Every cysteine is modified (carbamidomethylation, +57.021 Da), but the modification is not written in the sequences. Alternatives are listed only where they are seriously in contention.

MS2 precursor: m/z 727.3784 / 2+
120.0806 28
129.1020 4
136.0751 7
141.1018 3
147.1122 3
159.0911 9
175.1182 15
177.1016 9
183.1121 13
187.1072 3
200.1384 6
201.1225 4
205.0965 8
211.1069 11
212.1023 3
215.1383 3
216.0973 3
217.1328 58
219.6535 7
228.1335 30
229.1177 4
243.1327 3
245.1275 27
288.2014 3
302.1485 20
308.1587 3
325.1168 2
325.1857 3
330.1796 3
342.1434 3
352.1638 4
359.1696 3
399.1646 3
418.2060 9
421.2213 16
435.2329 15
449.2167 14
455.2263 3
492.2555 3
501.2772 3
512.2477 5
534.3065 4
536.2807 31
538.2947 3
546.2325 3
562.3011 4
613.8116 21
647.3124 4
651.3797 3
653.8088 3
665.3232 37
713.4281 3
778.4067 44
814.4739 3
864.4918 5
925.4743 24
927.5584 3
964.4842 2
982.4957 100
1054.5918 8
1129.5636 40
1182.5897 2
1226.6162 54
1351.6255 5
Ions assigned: nothing assigned
Top hit: unassigned
Observed mass: 1452.742 Da

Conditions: Proteolysis was carried out with trypsin.